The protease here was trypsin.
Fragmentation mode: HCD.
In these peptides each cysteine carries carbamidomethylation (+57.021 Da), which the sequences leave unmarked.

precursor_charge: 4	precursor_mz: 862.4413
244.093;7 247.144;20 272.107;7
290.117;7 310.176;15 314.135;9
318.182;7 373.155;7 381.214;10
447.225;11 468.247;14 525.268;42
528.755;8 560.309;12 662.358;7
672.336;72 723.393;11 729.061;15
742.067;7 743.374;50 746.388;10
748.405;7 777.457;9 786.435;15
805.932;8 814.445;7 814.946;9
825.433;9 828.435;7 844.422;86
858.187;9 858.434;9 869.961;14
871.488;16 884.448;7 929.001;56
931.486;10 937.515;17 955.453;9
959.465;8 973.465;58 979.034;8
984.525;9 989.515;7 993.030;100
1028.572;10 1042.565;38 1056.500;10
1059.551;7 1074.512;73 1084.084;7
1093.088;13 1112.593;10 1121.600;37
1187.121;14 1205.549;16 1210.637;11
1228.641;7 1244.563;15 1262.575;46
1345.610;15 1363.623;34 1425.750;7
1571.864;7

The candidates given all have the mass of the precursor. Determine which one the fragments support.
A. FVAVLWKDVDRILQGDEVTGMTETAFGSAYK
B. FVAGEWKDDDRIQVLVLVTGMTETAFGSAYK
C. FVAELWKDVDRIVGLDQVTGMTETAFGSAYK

Answer C: FVAELWKDVDRIVGLDQVTGMTETAFGSAYK.

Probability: 99%
Ion assignments:
310.176	y(2)+
381.214	y(3)+
468.247	y(4)+
525.268	y(5)+
672.336	y(6)+
743.374	y(7)+
844.422	y(8)+
973.465	y(9)+
1074.512	y(10)+
1205.549	y(11)+
1262.575	y(12)+
1363.623	y(13)+
247.144	b(2)+
318.182	b(3)+
447.225	b(4)+
560.309	b(5)+
746.388	b(6)+
989.515	b(8)+
1571.864	b(13)+
786.435	b(13)++
814.946	b(14)++
871.488	b(15)++
929.001	b(16)++
993.030	b(17)++
662.358	b(17)+++
1042.565	b(18)++
1093.088	b(19)++
729.061	b(19)+++
1121.600	b(20)++
1187.121	b(21)++
825.433	b(22)+++
955.453	y(9)-H2O+
1056.500	y(10)-H2O+
528.755	y(10)-H2O++
1244.563	y(12)-H2O+
1345.610	y(13)-H2O+
984.525	b(17)-NH3++
1084.084	b(19)-H2O++
1112.593	b(20)-H2O++
1228.641	b(22)-H2O++
858.187	parent-NH3++++
244.093	internal DQ
272.107	internal TGM-H2O
290.117	internal TGM
858.434	parent-NH3++++ iso1